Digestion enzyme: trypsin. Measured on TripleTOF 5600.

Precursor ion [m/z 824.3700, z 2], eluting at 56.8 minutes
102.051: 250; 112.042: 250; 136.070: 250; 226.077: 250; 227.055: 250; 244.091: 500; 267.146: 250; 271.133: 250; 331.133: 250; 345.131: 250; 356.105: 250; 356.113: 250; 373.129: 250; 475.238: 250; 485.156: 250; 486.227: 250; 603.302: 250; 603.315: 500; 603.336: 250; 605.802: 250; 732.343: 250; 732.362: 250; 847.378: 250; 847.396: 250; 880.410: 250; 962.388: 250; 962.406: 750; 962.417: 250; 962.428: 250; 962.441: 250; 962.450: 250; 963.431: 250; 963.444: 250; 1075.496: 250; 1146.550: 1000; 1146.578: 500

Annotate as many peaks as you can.
m/z 475.238: y3+
m/z 603.302: y5+
m/z 732.343: y6+
m/z 847.378: y7+
m/z 962.388: y8+
m/z 1075.496: y9+
m/z 244.091: b2+
m/z 373.129: b3+
m/z 356.113: b3-NH3+
m/z 485.156: b4-NH3+

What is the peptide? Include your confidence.
- QDEEALDDEGAWNR (prob. 90%)

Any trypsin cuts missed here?
Missed cleavages: none.

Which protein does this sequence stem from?
Importin N-terminal domain-containing protein (CHLRE_01g034000v5, A0A2K3E702), residues 329 to 342.

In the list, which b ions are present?
b2 and b3.